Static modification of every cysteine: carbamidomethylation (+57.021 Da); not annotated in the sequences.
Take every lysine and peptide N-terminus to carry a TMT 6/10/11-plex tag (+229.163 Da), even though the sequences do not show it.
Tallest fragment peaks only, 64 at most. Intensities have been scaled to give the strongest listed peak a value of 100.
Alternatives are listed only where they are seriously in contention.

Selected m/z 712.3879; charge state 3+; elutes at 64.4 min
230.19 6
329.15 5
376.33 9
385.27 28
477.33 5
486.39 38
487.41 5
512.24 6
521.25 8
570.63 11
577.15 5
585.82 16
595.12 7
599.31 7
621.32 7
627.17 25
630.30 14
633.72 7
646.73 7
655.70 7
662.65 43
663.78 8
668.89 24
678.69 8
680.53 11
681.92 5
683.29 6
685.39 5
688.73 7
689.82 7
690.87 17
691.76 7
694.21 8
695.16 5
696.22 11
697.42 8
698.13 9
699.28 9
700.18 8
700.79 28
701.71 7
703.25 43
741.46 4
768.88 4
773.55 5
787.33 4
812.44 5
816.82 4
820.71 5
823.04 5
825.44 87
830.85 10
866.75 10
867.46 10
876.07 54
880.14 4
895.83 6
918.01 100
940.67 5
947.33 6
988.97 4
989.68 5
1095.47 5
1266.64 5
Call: VLGQNAQTM(ox)AYNITPLR - 0.99
Mods: oxidation on M9 | Chemical formula: C90[13C]4H156N25[15N]O28S | Calculated monoisotopic mass: 2134.1408 Da | Precursor mass error: +0.5 ppm | Matched intensity: 50% | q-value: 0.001 | Protein: Cold shock domain-containing protein E1 (Csde1, Q91W50) | Location: 658-674 | Measured neutral mass: 2134.142 Da | Specificity: one end was not made by the enzyme
Fragment ions:
329.15,b1
385.27,y3
486.39,y4
487.41,y4 M+1
512.24,b8-H2O++
521.25,b8++
585.82,b9-H2O++
599.31,y5
627.17,b4
630.30,b10++
662.65,y11++
696.22,y6-NH3
698.13,y12++
703.25,b11-H2O++
741.46,b5
768.88,b12++
812.44,b6
825.44,b13++
866.75,b14-H2O++
876.07,b14++
947.33,y8

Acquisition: The sample derives from Mus musculus. Liver lysed in urea/EPPS, reduced, alkylated, Lys-C/trypsin digested, TMT11plex labelled with pooled reference channel, basic pH reversed-phase fractionation (12 of 24 fractions), nanoLC on Accucore C18, Orbitrap Fusion Lumos SPS-MS3. Recorded for this sample: material: liver; strain: Collaborative Cross inbred strains (mixed); mixed: 10 Collaborative Cross mice of both sexes plus pooled reference channel. For digestion, trypsin was used. The instrument in this experiment was Orbitrap Fusion Lumos; ions were fragmented by CID. Fragments were measured at unit resolution, so match them within 0.5 m/z.